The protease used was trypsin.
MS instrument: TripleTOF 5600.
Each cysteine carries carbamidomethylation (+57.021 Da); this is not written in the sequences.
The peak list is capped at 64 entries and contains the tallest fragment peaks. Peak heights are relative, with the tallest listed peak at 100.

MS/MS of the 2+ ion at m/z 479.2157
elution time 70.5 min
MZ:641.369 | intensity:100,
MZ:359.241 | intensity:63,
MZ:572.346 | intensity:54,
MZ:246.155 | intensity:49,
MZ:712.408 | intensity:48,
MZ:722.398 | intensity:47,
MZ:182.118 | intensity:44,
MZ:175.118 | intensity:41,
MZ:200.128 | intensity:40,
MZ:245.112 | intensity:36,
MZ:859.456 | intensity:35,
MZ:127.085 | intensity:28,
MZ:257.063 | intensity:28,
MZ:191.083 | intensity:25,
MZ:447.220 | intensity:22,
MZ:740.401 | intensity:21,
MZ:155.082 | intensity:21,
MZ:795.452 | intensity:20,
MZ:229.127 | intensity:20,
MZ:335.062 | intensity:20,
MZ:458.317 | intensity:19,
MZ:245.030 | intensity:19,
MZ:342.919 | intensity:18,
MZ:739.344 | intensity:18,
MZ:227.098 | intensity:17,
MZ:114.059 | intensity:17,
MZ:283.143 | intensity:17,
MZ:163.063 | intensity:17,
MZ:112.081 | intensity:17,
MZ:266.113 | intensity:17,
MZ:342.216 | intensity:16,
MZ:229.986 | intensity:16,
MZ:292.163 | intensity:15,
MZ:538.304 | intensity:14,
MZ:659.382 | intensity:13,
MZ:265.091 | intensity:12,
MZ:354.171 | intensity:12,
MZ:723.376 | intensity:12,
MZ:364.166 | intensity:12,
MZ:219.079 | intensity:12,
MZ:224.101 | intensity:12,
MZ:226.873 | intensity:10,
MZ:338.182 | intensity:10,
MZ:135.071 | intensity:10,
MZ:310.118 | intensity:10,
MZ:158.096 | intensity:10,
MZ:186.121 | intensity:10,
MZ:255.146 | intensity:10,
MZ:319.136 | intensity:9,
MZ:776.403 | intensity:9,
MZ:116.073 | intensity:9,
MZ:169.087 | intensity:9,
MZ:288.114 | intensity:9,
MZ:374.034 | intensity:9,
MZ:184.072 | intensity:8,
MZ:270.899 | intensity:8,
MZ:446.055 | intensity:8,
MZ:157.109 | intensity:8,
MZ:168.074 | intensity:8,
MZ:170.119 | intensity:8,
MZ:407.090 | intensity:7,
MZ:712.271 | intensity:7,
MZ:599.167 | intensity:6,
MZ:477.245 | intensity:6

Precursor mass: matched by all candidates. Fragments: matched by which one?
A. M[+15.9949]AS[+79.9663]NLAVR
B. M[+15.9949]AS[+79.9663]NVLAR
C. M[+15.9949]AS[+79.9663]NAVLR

Selected: B, M[+15.9949]AS[+79.9663]NVLAR.

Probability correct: 99%
What each peak is:
641.369 y6-H3PO4
359.241 y3
572.346 y5
246.155 y2
712.408 y7-H3PO4
175.118 y1
191.083 a2
155.082 b2-CH4SO
229.127 y2-NH3
458.317 y4
739.344 y6
342.216 y3-NH3
219.079 b2
157.109 y1-H2O
712.271 b6